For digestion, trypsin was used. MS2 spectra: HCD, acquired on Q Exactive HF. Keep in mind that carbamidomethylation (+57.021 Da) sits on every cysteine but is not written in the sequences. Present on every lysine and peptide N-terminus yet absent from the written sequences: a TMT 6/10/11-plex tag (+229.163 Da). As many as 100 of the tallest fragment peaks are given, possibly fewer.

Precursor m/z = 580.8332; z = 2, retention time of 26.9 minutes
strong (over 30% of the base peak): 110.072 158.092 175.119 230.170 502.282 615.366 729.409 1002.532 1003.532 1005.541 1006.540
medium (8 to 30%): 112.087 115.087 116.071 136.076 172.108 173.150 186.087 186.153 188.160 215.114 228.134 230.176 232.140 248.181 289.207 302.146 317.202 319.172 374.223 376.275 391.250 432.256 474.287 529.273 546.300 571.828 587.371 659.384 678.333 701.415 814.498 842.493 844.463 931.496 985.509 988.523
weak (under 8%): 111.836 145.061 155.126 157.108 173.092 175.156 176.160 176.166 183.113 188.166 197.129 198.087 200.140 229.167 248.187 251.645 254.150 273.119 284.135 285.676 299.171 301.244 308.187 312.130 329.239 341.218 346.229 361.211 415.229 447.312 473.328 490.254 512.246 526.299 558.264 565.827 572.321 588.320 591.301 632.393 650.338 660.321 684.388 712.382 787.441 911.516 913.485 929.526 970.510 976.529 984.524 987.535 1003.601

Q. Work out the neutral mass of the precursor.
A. It comes to 1159.652 Da, via (m/z − 1.00728) × 2.

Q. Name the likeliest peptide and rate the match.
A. SGQLNLSGR
Estimated probability: 99%

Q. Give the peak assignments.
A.
m/z 230.170: intact tag
m/z 729.409: b5
m/z 502.282: b3
m/z 615.366: b4
m/z 158.092: y1-NH3
m/z 175.119: y1
m/z 844.463: y8
m/z 228.134: internal-LN
m/z 474.287: a3
m/z 302.146: y3-NH3
m/z 587.371: a4
m/z 112.087: imm. R-NH3
m/z 701.415: a5
m/z 232.140: y2
m/z 317.202: b1
m/z 215.114: y2-NH3
m/z 842.493: b6
m/z 374.223: b2
m/z 289.207: a1
m/z 546.300: y5
m/z 529.273: y5-NH3
m/z 814.498: a6
m/z 659.384: y6
m/z 319.172: y3
m/z 432.256: y4
m/z 186.087: internal-GQ
m/z 571.828: precursor-H2O^2
m/z 200.140: internal-LN-CO
m/z 929.526: b7
m/z 572.321: precursor-NH3^2
m/z 787.441: y7
m/z 415.229: y4-NH3
m/z 712.382: b5-NH3
m/z 157.108: y1-H2O
m/z 145.061: internal-SG
m/z 911.516: b7-H2O
m/z 341.218: internal-LNL
m/z 346.229: a2
m/z 299.171: internal-GQL

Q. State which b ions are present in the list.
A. b1, b2, b3, b4, b5, b6 and b7.

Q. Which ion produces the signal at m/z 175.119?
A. That peak, m/z 175.119, is y1: the last residue (R), charge 1+.